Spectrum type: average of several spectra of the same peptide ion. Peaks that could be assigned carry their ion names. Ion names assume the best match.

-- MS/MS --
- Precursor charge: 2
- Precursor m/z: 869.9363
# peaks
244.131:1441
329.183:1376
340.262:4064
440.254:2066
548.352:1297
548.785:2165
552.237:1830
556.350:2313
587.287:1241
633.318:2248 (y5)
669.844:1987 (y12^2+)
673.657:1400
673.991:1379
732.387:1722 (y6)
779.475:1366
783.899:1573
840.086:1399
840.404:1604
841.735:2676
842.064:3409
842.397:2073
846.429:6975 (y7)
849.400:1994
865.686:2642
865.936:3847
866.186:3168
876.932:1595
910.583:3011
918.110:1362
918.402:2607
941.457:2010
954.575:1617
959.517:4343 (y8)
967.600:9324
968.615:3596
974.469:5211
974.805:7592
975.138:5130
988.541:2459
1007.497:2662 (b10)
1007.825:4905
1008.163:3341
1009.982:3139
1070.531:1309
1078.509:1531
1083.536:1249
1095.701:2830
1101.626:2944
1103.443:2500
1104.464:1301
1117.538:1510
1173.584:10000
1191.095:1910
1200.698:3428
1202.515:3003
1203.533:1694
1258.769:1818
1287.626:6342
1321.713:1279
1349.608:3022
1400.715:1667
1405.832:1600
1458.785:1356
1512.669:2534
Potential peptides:
1. ASIEGGQHLNVNVMNR (prob. 0.90)
Formula: C71H119N25O24S
Monoisotopic mass: 1737.8581 Da
Matched intensity: 11%
Bond coverage: 5 of 15
Protein match: Formate acetyltransferase 1 (pflB, P09373)
Residues: 698-713
Protein's organism: Escherichia coli
Order not fixed by the main ion series: A1-E4, G5-H8, N12-R16

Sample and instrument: Sample from Escherichia coli. For these spectra the fragmentation method was HCD.